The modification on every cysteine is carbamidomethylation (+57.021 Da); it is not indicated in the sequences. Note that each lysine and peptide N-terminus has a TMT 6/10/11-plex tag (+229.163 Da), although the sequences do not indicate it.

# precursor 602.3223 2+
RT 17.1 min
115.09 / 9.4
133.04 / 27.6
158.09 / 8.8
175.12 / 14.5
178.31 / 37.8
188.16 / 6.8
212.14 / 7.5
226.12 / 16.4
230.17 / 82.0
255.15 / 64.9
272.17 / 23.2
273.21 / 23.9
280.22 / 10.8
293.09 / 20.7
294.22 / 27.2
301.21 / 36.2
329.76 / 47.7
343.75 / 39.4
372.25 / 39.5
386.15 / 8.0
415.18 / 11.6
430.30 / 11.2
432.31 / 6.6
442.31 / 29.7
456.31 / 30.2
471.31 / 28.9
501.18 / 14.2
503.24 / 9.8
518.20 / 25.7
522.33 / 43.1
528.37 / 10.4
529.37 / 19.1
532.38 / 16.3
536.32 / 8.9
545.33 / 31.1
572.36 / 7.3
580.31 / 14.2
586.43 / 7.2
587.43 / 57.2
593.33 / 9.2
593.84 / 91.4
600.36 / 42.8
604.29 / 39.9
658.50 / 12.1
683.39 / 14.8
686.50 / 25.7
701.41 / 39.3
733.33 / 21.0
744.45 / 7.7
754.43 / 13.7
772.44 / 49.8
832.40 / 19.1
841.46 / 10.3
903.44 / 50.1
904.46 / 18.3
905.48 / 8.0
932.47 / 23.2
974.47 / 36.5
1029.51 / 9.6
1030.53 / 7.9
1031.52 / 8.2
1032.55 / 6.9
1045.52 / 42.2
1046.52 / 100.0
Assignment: AAVETACPR (confidence 0.99)
Modifications: only the fixed ones
Molecular formula: C47[13C]4H87N14[15N]O16S
Calculated monoisotopic mass: 1202.6280 Da
Precursor mass error: +1.7 ppm
Explained intensity: 43%
Stretches of unproven order: none
Fragment matches: 133.04 imm C(cam) | 158.09 y1-NH3 | 175.12 y1 | 230.17 cleaved tag | 255.15 y2-NH3 | 272.17 y2 | 273.21 a1 | 301.21 b1 | 372.25 b2 | 415.18 y3-NH3 | 471.31 b3 | 503.24 y4 | 572.36 a4 | 600.36 b4 | 604.29 y5 | 683.39 b5-H2O | 701.41 b5 | 733.33 y6 | 744.45 a6 | 754.43 b6-H2O | 772.44 b6 | 832.40 y7 | 903.44 y8 | 932.47 b7

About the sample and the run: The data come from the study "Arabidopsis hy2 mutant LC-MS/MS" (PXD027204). The material is from Arabidopsis thaliana. Recorded for this sample: strain: Col-4; material: seedlings; genotype: wild type; medium: half-strength Murashige and Skoog, 1% sucrose, agar; fraction: 5. The sample was digested using trypsin. Instrument = Orbitrap Fusion Lumos; fragmentation = HCD.